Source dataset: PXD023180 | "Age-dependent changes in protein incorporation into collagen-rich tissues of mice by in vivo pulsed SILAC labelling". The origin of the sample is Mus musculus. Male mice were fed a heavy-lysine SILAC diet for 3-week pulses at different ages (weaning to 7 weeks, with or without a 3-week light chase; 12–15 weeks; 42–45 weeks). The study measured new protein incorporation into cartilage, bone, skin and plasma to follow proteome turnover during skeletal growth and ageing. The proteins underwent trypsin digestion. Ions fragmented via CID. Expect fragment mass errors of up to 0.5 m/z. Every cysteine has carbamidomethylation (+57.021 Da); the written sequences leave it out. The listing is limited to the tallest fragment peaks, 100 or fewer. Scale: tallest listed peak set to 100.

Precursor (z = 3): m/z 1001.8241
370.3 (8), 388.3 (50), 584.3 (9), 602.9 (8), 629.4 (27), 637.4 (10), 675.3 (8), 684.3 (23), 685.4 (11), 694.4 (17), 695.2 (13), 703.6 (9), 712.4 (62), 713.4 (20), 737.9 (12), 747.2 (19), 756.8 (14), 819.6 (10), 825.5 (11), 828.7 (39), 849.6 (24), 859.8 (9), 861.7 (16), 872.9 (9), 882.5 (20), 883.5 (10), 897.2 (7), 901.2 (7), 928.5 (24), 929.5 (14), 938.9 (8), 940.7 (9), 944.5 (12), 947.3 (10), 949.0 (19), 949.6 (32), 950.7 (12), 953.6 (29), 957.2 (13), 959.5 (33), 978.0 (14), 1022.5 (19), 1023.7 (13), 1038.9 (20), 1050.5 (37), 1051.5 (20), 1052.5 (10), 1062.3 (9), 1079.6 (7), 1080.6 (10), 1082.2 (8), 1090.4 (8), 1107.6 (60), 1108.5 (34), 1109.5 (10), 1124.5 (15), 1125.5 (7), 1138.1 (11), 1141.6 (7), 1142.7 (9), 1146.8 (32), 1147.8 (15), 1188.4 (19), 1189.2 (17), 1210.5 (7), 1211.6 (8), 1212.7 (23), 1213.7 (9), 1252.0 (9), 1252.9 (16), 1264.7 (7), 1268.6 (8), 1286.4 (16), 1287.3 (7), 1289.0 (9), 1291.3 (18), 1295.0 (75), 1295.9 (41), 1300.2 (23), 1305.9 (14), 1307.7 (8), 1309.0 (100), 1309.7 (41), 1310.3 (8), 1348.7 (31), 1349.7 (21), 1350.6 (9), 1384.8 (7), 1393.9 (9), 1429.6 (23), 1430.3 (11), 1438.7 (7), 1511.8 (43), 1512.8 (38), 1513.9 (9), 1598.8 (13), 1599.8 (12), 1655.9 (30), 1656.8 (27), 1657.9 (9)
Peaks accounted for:
388.3 → y4
629.4 → y7
928.5 → y10
1141.6 → y12
1212.7 → y13
1511.8 → y16
1598.8 → y17
1655.9 → y18
828.7 → y18++
949.0 → y20++
1146.8 → y25++
1210.5 → y27++
1289.0 → y28++
584.3 → b6
712.4 → b8
825.5 → b9
882.5 → b10
1050.5 → b12
1107.6 → b13
1348.7 → b15
703.6 → b16++
747.2 → b17++
1038.9 → b23++
1188.4 → b26++
1309.0 → b29++
1393.9 → b31++
1429.6 → b32++
819.6 → y18-H2O++
737.9 → b17-H2O++
1384.8 → b31-H2O++
1022.5 → a12
1079.6 → a13
694.4 → b8-H2O or b16-H2O++
1090.4 → y24++ or b13-NH3
713.4 → b8 13C
883.5 → b10 13C
929.5 → y10 13C
1051.5 → b12 13C
1108.5 → b13 13C
1213.7 → y13 13C
1349.7 → b15 13C
1512.8 → y16 13C
1599.8 → y17 13C
1656.8 → y18 13C
Candidate sequences:
1. GPSGERGAP(+15.99)GPAGP(+15.99)KGSP(+15.99)GEAGRP(+15.99)GEAGLP(+15.99)GAK (likely)
Measured neutral mass: 3002.450 Da